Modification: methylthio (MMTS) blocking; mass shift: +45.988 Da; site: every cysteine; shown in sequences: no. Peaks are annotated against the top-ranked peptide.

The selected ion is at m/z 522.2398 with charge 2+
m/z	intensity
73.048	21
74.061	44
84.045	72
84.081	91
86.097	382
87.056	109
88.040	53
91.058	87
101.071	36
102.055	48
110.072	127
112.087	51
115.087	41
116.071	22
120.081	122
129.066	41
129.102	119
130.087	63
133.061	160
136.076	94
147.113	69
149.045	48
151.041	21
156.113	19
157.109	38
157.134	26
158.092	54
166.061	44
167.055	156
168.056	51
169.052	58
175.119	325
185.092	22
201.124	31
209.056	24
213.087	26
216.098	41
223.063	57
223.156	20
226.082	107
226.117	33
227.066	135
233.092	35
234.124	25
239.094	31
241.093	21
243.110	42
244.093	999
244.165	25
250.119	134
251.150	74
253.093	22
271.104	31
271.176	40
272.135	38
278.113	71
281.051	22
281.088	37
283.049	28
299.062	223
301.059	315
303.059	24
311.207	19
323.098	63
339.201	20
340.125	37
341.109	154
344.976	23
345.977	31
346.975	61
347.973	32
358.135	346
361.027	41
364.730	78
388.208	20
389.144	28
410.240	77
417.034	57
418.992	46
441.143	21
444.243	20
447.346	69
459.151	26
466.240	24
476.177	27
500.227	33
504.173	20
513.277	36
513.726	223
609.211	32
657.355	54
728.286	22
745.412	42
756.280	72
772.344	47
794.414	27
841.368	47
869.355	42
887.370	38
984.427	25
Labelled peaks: {"y(1) +R": 175.119, "y(6)": 772.344, "y(7) +D": 887.370, "b(2) +RD": 272.135, "b(5) +CST": 609.211, "b(6) +F": 756.280, "b(7) +L": 869.355, "y(1)-H2O": 157.109, "y(1)-NH3": 158.092, "y(2)-NH3": 271.176, "a(6)": 728.286, "a(7)": 841.368, "precursor-NH3^2": 513.726, "T immonium": 74.061, "L/I immonium": 86.097, "D immonium": 88.040, "R-NH3 immonium": 112.087, "F immonium": 120.081}
Match: RDCSTFLR
Estimated confidence: very high, 99%
Also possible: nothing close
Chemical formula: C42H70N14O13S2
Theoretical neutral mass: 1042.4688 Da
Error: -3.6 ppm
Matched intensity: 22%
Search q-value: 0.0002
Protein: DNA-directed RNA polymerase II subunit RPB2 (POLR2B, P30876)
Position in protein: 890-897
Precursor neutral mass: 1042.465 Da

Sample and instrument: Species: Homo sapiens. Conditions of this sample: strain: HEK293T; material: cells (anti-FLAG immunoprecipitate); time: 48 h after transfection. Digestion protease: trypsin. Spectra were recorded on Q Exactive using HCD fragmentation.